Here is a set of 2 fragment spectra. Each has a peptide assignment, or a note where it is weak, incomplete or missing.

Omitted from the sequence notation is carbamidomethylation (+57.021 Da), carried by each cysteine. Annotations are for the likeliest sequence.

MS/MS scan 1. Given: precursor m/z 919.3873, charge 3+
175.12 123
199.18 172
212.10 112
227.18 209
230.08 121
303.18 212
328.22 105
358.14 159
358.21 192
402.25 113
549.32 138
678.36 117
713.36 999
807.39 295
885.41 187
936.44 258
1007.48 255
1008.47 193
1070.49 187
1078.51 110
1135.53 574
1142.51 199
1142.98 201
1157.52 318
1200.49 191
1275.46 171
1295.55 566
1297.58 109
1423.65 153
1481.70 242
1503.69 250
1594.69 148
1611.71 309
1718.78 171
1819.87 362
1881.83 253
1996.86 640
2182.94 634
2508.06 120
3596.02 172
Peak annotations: no assignments
Likeliest peptide: no reliable match

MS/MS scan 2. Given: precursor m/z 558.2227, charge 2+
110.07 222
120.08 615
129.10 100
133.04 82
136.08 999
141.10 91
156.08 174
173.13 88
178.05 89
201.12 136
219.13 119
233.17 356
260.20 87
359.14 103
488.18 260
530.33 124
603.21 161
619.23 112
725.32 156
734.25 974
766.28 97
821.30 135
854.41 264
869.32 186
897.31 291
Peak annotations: 136.08 [imm(Y)], 734.25 [b6], 897.31 [b7], 488.18 [int PCTE], 869.32 [y7-18], 201.12 [y2-18], 219.13 [y2], 619.23 [b5], 359.14 [int PCT], 766.28 [int PCTEDY], 133.04 [imm(C(cam))]
Likeliest peptide: MPCTEDYLS
ID confidence: 60%

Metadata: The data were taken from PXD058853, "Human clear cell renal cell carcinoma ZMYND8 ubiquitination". The origin of the sample is Homo sapiens. The study asks how the ubiquitin ligase adaptor SPOP modifies ZMYND8 in clear cell renal cell carcinoma and drives mTOR inhibitor resistance. For this dataset, tagged ZMYND8 was co-expressed with ubiquitin and SPOP in 293T cells and immunopurified (anti-HA or anti-Flag) to map ubiquitination sites. Cleavage enzyme: trypsin. Instrument for these spectra: LTQ Orbitrap Elite. Fragments with a clear isotope pattern were recalculated as singly charged ions.